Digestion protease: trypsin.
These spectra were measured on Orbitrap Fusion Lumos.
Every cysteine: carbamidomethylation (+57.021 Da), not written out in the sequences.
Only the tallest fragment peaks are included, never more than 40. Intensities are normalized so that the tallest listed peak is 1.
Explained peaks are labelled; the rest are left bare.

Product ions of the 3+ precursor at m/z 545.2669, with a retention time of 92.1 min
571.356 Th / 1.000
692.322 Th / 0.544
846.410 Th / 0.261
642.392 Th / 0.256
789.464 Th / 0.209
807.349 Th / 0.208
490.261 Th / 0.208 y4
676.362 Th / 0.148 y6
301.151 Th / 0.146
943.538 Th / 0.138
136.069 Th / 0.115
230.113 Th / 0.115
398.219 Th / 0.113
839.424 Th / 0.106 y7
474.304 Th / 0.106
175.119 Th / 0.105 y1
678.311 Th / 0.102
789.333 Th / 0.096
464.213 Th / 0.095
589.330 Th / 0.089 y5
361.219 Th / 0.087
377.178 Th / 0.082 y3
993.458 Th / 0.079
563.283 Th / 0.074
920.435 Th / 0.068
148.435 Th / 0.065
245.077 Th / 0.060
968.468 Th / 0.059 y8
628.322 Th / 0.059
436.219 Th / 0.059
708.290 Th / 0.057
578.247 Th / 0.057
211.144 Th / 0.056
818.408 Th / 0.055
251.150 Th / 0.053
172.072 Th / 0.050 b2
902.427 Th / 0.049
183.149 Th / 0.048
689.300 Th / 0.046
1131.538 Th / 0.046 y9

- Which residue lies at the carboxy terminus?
  Arginine [R].

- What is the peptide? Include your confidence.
  GNAFLYEYSVLSDR (0.99)
Another precursor seems to contribute: LHFFM(+15.99)PGFAPLVSR, 3+, precursor 545.62. Ions: b2 at 251.150, y3 at 361.219, b3 at 398.219, y4 at 474.304, y5 at 571.356, y6 at 642.392, b5 at 692.322, y7 at 789.464, y9 at 943.538